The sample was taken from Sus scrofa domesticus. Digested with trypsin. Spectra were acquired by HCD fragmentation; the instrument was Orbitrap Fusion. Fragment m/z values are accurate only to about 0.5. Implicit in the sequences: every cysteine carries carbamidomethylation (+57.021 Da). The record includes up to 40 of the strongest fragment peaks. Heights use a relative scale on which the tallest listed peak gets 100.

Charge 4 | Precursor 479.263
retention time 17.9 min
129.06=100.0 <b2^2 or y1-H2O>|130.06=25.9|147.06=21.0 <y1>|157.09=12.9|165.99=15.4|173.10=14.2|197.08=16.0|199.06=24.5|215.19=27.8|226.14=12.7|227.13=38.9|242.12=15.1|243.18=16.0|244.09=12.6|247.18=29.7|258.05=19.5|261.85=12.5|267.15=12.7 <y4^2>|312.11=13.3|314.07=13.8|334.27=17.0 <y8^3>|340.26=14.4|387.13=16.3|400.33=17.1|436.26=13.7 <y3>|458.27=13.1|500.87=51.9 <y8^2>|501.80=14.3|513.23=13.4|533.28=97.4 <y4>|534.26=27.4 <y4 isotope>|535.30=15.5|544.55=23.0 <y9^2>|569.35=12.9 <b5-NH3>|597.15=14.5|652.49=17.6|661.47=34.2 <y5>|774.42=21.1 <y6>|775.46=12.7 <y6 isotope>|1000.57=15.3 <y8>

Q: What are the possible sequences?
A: KKPTMQLSPEIKPCEK, probability 99%

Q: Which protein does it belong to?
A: WAP domain-containing protein (A0A8D1D1L5), residues 27 to 42; it is shared, with other genes numbering 1.

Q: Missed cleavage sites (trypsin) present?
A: Number missed: 1, directly after K1.